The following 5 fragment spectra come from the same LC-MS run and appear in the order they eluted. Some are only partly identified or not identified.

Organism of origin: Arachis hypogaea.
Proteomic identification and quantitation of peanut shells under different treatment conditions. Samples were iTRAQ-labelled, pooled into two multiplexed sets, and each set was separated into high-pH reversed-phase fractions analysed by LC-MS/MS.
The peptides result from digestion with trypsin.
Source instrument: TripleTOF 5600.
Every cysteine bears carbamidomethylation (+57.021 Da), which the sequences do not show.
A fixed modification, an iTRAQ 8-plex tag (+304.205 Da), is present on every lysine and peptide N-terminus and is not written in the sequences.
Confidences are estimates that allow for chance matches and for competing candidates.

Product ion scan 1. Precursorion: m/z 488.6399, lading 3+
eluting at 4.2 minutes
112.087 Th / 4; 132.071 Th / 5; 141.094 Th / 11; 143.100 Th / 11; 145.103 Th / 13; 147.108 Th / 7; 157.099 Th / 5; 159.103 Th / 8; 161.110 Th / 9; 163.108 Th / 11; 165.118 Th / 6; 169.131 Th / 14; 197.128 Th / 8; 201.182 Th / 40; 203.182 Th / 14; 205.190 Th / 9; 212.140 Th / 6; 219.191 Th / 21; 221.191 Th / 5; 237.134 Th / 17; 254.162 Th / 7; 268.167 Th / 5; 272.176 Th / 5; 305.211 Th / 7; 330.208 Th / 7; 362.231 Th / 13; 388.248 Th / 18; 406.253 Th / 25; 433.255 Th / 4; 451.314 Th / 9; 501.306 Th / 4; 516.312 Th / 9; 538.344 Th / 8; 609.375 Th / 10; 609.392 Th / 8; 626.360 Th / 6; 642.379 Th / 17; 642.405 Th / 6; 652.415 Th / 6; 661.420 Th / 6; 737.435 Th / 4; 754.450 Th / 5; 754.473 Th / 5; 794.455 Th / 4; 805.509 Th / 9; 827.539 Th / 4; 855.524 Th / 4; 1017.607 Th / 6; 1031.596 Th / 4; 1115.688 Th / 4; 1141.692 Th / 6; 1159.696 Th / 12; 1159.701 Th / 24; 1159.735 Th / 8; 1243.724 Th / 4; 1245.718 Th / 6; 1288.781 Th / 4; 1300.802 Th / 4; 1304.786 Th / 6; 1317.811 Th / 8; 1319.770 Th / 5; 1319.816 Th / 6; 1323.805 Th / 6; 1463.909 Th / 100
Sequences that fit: {"TPRPVASK": 0.75, "something unlisted": 0.25}
Peaks accounted for:
112.087 Th / 4 = imm R-NH3; 132.071 Th / 5 = ?; 141.094 Th / 11 = ?; 143.100 Th / 11 = ?; 145.103 Th / 13 = ?; 147.108 Th / 7 = ?; 157.099 Th / 5 = ?; 159.103 Th / 8 = ?; 161.110 Th / 9 = ?; 163.108 Th / 11 = ?; 165.118 Th / 6 = ?; 169.131 Th / 14 = ?; 197.128 Th / 8 = ?; 201.182 Th / 40 = ?; 203.182 Th / 14 = ?; 205.190 Th / 9 = ?; 212.140 Th / 6 = ?; 219.191 Th / 21 = ?; 221.191 Th / 5 = ?; 237.134 Th / 17 = ?; 254.162 Th / 7 = ?; 268.167 Th / 5 = ?; 272.176 Th / 5 = ?; 305.211 Th / 7 = tag ion; 330.208 Th / 7 = b3++; 362.231 Th / 13 = ?; 388.248 Th / 18 = ?; 406.253 Th / 25 = b1; 433.255 Th / 4 = ?; 451.314 Th / 9 = y1; 501.306 Th / 4 = ?; 516.312 Th / 9 = ?; 538.344 Th / 8 = y2; 609.375 Th / 10 = ?; 609.392 Th / 8 = y3; 626.360 Th / 6 = ?; 642.379 Th / 17 = b3-NH3; 642.405 Th / 6 = ?; 652.415 Th / 6 = ?; 661.420 Th / 6 = ?; 737.435 Th / 4 = ?; 754.450 Th / 5 = ?; 754.473 Th / 5 = ?; 794.455 Th / 4 = ?; 805.509 Th / 9 = y5; 827.539 Th / 4 = ?; 855.524 Th / 4 = b5; 1017.607 Th / 6 = ?; 1031.596 Th / 4 = ?; 1115.688 Th / 4 = ?; 1141.692 Th / 6 = ?; 1159.696 Th / 12 = ?; 1159.701 Th / 24 = ?; 1159.735 Th / 8 = ?; 1243.724 Th / 4 = ?; 1245.718 Th / 6 = ?; 1288.781 Th / 4 = ?; 1300.802 Th / 4 = ?; 1304.786 Th / 6 = ?; 1317.811 Th / 8 = ?; 1319.770 Th / 5 = ?; 1319.816 Th / 6 = ?; 1323.805 Th / 6 = ?; 1463.909 Th / 100 = precursor

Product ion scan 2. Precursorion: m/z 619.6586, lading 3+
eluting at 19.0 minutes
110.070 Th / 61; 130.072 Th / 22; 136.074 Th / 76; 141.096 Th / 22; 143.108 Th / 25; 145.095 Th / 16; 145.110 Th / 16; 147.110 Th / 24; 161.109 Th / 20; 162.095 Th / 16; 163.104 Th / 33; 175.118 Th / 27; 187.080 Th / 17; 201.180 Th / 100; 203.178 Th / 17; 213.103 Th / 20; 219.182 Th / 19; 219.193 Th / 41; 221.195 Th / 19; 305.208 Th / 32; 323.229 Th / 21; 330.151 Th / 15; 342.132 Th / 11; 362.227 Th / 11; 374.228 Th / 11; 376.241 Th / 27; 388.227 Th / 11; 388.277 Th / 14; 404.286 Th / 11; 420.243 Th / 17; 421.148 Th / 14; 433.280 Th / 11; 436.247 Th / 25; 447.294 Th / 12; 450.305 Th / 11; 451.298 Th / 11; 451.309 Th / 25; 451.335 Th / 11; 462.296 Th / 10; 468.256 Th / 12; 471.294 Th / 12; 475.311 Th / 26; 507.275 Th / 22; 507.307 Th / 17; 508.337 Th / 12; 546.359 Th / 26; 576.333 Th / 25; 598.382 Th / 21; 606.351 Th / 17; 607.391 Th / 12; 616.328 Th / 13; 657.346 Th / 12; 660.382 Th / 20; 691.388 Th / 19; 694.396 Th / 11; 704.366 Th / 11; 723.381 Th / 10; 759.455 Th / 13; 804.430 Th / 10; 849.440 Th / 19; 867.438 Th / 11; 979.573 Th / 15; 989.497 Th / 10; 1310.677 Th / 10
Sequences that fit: {"MAVSSSYGGDFK": 0.80, "something unlisted": 0.20}
Peaks accounted for:
110.070 Th / 61 = ?; 130.072 Th / 22 = ?; 136.074 Th / 76 = imm Y; 141.096 Th / 22 = ?; 143.108 Th / 25 = ?; 145.095 Th / 16 = ?; 145.110 Th / 16 = ?; 147.110 Th / 24 = ?; 161.109 Th / 20 = ?; 162.095 Th / 16 = ?; 163.104 Th / 33 = ?; 175.118 Th / 27 = ?; 187.080 Th / 17 = ?; 201.180 Th / 100 = ?; 203.178 Th / 17 = ?; 213.103 Th / 20 = ?; 219.182 Th / 19 = ?; 219.193 Th / 41 = ?; 221.195 Th / 19 = ?; 305.208 Th / 32 = tag ion; 323.229 Th / 21 = ?; 330.151 Th / 15 = ?; 342.132 Th / 11 = ?; 362.227 Th / 11 = ?; 374.228 Th / 11 = ?; 376.241 Th / 27 = ?; 388.227 Th / 11 = ?; 388.277 Th / 14 = ?; 404.286 Th / 11 = ?; 420.243 Th / 17 = ?; 421.148 Th / 14 = ?; 433.280 Th / 11 = ?; 436.247 Th / 25 = b1; 447.294 Th / 12 = ?; 450.305 Th / 11 = ?; 451.298 Th / 11 = ?; 451.309 Th / 25 = y1; 451.335 Th / 11 = ?; 462.296 Th / 10 = ?; 468.256 Th / 12 = ?; 471.294 Th / 12 = ?; 475.311 Th / 26 = ?; 507.275 Th / 22 = b2; 507.307 Th / 17 = ?; 508.337 Th / 12 = ?; 546.359 Th / 26 = ?; 576.333 Th / 25 = ?; 598.382 Th / 21 = y2; 606.351 Th / 17 = b3; 607.391 Th / 12 = ?; 616.328 Th / 13 = ?; 657.346 Th / 12 = ?; 660.382 Th / 20 = ?; 691.388 Th / 19 = ?; 694.396 Th / 11 = ?; 704.366 Th / 11 = ?; 723.381 Th / 10 = ?; 759.455 Th / 13 = ?; 804.430 Th / 10 = ?; 849.440 Th / 19 = b6-H2O; 867.438 Th / 11 = b6; 979.573 Th / 15 = ?; 989.497 Th / 10 = ?; 1310.677 Th / 10 = ?

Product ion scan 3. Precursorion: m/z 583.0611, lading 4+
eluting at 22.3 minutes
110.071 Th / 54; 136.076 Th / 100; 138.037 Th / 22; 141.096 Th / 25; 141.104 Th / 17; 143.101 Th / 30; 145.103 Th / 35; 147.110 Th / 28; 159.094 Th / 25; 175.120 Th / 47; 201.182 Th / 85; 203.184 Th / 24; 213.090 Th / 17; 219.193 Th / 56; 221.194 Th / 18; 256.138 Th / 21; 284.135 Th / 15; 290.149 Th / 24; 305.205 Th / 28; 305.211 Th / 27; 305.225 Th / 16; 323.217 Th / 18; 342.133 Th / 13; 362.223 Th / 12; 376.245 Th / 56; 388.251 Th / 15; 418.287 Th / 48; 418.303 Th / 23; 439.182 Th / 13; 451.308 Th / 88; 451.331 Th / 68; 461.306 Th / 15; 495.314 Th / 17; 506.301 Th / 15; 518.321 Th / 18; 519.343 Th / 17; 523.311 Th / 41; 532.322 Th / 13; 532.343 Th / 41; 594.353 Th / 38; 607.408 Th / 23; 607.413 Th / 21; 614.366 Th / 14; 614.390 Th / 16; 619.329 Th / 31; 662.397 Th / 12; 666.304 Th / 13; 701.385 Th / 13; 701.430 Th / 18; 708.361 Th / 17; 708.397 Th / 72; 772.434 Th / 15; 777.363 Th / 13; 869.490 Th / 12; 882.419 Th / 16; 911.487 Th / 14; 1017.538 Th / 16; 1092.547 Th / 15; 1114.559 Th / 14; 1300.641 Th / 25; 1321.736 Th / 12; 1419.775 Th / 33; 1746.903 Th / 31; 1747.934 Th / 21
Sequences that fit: {"AFANPPDELNSPASYK": 0.90}
Peaks accounted for:
110.071 Th / 54 = ?; 136.076 Th / 100 = imm Y; 138.037 Th / 22 = ?; 141.096 Th / 25 = ?; 141.104 Th / 17 = ?; 143.101 Th / 30 = ?; 145.103 Th / 35 = ?; 147.110 Th / 28 = ?; 159.094 Th / 25 = ?; 175.120 Th / 47 = ?; 201.182 Th / 85 = ?; 203.184 Th / 24 = ?; 213.090 Th / 17 = ?; 219.193 Th / 56 = ?; 221.194 Th / 18 = ?; 256.138 Th / 21 = ?; 284.135 Th / 15 = ?; 290.149 Th / 24 = ?; 305.205 Th / 28 = ?; 305.211 Th / 27 = tag ion; 305.225 Th / 16 = ?; 323.217 Th / 18 = ?; 342.133 Th / 13 = ?; 362.223 Th / 12 = ?; 376.245 Th / 56 = b1; 388.251 Th / 15 = ?; 418.287 Th / 48 = ?; 418.303 Th / 23 = ?; 439.182 Th / 13 = int(PPDE); 451.308 Th / 88 = ?; 451.331 Th / 68 = ?; 461.306 Th / 15 = ?; 495.314 Th / 17 = a2; 506.301 Th / 15 = ?; 518.321 Th / 18 = ?; 519.343 Th / 17 = ?; 523.311 Th / 41 = b2; 532.322 Th / 13 = ?; 532.343 Th / 41 = ?; 594.353 Th / 38 = b3; 607.408 Th / 23 = ?; 607.413 Th / 21 = ?; 614.366 Th / 14 = ?; 614.390 Th / 16 = y2; 619.329 Th / 31 = ?; 662.397 Th / 12 = ?; 666.304 Th / 13 = int(PPDELN); 701.385 Th / 13 = ?; 701.430 Th / 18 = ?; 708.361 Th / 17 = ?; 708.397 Th / 72 = b4; 772.434 Th / 15 = ?; 777.363 Th / 13 = ?; 869.490 Th / 12 = y5; 882.419 Th / 16 = ?; 911.487 Th / 14 = ?; 1017.538 Th / 16 = b7; 1092.547 Th / 15 = ?; 1114.559 Th / 14 = ?; 1300.641 Th / 25 = ?; 1321.736 Th / 12 = ?; 1419.775 Th / 33 = ?; 1746.903 Th / 31 = ?; 1747.934 Th / 21 = ?

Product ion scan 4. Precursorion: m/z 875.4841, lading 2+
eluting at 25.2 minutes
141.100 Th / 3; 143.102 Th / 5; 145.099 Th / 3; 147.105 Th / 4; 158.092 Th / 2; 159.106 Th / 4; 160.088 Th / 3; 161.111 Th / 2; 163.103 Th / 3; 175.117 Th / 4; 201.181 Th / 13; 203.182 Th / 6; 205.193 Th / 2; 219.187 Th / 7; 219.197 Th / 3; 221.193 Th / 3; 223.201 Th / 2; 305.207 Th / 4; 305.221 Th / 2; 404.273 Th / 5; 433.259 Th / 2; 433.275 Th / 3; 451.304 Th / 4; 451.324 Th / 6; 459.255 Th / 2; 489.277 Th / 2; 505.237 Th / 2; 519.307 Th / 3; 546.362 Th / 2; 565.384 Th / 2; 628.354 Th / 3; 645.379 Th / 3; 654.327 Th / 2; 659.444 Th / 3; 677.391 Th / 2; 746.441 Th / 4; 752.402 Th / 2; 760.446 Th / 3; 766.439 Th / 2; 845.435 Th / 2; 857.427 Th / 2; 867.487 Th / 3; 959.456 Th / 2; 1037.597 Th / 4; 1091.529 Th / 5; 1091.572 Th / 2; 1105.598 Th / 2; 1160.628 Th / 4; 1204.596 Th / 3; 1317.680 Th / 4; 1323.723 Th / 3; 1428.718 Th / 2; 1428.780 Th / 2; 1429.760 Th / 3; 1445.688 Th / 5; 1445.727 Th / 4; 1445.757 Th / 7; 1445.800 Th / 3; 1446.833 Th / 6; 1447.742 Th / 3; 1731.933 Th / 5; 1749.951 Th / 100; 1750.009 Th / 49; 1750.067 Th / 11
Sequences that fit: unassigned

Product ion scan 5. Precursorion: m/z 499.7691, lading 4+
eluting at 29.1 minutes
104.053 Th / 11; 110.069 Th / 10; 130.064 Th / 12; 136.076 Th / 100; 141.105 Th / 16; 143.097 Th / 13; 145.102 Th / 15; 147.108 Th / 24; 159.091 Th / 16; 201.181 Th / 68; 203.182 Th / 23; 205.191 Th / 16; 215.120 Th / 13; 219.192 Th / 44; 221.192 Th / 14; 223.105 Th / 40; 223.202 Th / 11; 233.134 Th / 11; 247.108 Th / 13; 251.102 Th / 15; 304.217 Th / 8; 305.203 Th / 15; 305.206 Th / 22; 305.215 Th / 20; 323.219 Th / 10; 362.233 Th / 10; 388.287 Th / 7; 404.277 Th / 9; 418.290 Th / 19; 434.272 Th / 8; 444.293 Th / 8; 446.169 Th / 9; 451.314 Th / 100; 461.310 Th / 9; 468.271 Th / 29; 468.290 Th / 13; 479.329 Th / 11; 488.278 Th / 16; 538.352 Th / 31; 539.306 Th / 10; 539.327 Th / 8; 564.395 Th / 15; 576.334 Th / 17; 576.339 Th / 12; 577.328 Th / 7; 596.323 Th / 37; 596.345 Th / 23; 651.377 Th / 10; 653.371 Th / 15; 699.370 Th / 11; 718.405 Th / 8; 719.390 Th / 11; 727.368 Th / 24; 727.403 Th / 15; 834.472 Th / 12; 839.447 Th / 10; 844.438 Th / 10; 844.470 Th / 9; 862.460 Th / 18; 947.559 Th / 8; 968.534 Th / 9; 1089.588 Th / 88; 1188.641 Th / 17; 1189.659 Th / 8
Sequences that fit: {"YAGMLQYDGELK": 0.99}
Peaks accounted for:
104.053 Th / 11 = imm M; 110.069 Th / 10 = ?; 130.064 Th / 12 = ?; 136.076 Th / 100 = imm Y; 141.105 Th / 16 = ?; 143.097 Th / 13 = ?; 145.102 Th / 15 = ?; 147.108 Th / 24 = ?; 159.091 Th / 16 = ?; 201.181 Th / 68 = ?; 203.182 Th / 23 = ?; 205.191 Th / 16 = ?; 215.120 Th / 13 = ?; 219.192 Th / 44 = ?; 221.192 Th / 14 = ?; 223.105 Th / 40 = ?; 223.202 Th / 11 = ?; 233.134 Th / 11 = ?; 247.108 Th / 13 = ?; 251.102 Th / 15 = ?; 304.217 Th / 8 = ?; 305.203 Th / 15 = ?; 305.206 Th / 22 = ?; 305.215 Th / 20 = ?; 323.219 Th / 10 = ?; 362.233 Th / 10 = ?; 388.287 Th / 7 = ?; 404.277 Th / 9 = ?; 418.290 Th / 19 = ?; 434.272 Th / 8 = ?; 444.293 Th / 8 = ?; 446.169 Th / 9 = ?; 451.314 Th / 100 = y1; 461.310 Th / 9 = ?; 468.271 Th / 29 = b1; 468.290 Th / 13 = ?; 479.329 Th / 11 = ?; 488.278 Th / 16 = ?; 538.352 Th / 31 = ?; 539.306 Th / 10 = b2; 539.327 Th / 8 = ?; 564.395 Th / 15 = y2; 576.334 Th / 17 = ?; 576.339 Th / 12 = ?; 577.328 Th / 7 = ?; 596.323 Th / 37 = b3; 596.345 Th / 23 = ?; 651.377 Th / 10 = ?; 653.371 Th / 15 = ?; 699.370 Th / 11 = a4; 718.405 Th / 8 = ?; 719.390 Th / 11 = ?; 727.368 Th / 24 = b4; 727.403 Th / 15 = ?; 834.472 Th / 12 = ?; 839.447 Th / 10 = ?; 844.438 Th / 10 = ?; 844.470 Th / 9 = ?; 862.460 Th / 18 = ?; 947.559 Th / 8 = ?; 968.534 Th / 9 = ?; 1089.588 Th / 88 = ?; 1188.641 Th / 17 = ?; 1189.659 Th / 8 = ?